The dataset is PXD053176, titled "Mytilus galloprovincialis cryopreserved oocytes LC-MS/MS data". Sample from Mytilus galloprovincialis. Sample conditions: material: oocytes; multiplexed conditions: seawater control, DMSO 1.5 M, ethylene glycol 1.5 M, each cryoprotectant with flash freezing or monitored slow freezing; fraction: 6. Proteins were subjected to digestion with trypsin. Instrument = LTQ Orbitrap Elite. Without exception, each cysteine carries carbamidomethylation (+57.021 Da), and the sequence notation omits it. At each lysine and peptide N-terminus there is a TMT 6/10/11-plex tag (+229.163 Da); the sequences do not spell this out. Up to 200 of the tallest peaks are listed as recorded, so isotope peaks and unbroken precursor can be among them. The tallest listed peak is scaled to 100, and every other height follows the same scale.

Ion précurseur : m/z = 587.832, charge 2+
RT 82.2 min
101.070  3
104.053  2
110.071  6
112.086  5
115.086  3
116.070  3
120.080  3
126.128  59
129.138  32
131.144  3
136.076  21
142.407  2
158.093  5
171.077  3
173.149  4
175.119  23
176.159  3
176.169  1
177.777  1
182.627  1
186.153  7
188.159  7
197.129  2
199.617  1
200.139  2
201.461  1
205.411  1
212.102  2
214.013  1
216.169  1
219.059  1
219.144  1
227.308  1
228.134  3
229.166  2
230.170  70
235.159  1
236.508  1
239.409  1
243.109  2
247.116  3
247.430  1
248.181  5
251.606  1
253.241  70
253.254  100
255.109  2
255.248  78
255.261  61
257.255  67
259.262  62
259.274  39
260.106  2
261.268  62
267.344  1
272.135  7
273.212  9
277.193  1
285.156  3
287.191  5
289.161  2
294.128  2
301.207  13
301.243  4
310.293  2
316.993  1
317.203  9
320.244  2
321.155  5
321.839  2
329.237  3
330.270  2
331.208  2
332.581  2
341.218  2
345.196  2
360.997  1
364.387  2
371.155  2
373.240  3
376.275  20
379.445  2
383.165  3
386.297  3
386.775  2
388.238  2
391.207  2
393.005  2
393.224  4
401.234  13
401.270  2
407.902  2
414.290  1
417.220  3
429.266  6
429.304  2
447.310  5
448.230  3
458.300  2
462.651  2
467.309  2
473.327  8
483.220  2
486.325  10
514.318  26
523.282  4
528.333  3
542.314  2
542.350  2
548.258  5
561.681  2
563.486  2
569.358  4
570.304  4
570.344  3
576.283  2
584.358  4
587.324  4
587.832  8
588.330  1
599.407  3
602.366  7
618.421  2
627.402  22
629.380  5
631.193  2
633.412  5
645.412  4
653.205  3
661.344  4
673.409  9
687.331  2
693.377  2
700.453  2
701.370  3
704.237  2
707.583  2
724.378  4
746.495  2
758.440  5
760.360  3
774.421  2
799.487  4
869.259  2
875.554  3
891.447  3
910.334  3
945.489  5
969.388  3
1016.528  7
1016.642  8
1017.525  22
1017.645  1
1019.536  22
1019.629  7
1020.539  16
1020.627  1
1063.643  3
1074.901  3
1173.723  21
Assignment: GNLLMQNR (confidence 90%)
Molecular formula: C46[13C]4H88N15[15N]O14S; Matched intensity: 24%; Cleavages seen: 7 of 7; Source protein: acetyl-CoA carboxylase (MGAL_10B023808, A0A8B6GI21); Protein positions: 1601-1608; Species: Mytilus galloprovincialis
Fragment assignments: Imm-Q (101.070), Imm-M (104.053), Imm-R-NH3 (112.086), tag reporter (126.128), tag reporter (129.138), tag reporter (131.144), y1-NH3 (158.093), y1 (175.119), tag ion (230.170), y2-NH3 (272.135), b1 (287.191), y2 (289.161), a2 (373.240), b2 (401.234), y3 (417.220), a3 (486.325), b3 (514.318), y4 (548.258), precursor 2+ (587.832), precursor 2+ isotope (588.330), a4 (599.407), b4 (627.402), y5 (661.344), b5 (758.440), y6 (774.421)